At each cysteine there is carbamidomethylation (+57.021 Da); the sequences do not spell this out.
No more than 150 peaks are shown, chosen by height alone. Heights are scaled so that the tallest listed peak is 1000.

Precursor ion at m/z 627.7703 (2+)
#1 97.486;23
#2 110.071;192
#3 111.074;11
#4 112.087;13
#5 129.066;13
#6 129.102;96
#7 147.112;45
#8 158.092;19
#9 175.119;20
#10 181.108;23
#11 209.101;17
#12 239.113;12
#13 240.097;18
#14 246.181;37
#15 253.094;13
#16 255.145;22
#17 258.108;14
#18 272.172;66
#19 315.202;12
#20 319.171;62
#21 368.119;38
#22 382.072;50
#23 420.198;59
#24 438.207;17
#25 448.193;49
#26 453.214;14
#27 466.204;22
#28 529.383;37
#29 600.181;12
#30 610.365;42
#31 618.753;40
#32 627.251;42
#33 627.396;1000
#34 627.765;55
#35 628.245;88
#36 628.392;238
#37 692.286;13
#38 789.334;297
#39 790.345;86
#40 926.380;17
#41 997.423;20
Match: EQAHPEEDSGR
Probability correct: 99%
Calculated monoisotopic mass: 1253.5273 Da; Error: -1.0 ppm; Intensity explained: 34%; Cleavages seen: 6 of 10; Stretches of unproven order: E1-Q2, P5-E6, E7-D8, S9-G10
What each peak is: 789.334 y7 | 110.071 imm H | 790.345 y7 13C | 319.171 y3 | 627.765 p++ | 448.193 b4-H2O | 618.753 p-H2O++ | 181.108 int(AH-CO) | 466.204 b4 | 997.423 y9 | 175.119 y1 | 158.092 y1-NH3 | 240.097 b2-H2O | 926.380 y8 | 209.101 int(AH) | 438.207 a4 | 258.108 b2 | 112.087 imm R-NH3 | 692.286 b6 | 111.074 imm H 13C

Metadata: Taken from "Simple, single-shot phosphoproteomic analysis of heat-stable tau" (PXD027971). Organisms in this study: Macaca mulatta and Rattus norvegicus. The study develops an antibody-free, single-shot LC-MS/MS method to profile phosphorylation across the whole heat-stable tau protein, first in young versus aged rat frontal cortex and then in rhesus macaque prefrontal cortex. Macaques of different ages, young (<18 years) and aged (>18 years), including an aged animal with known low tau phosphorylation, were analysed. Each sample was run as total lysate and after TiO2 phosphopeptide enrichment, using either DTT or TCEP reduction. Sample conditions: material: dorsolateral prefrontal cortex; time: 19.5 years of age; age group: aged, low tau phosphorylation; extract: heat-stable fraction, total lysate (unenriched). Peptides were produced with trypsin as the protease. Instrument for these spectra: Q Exactive.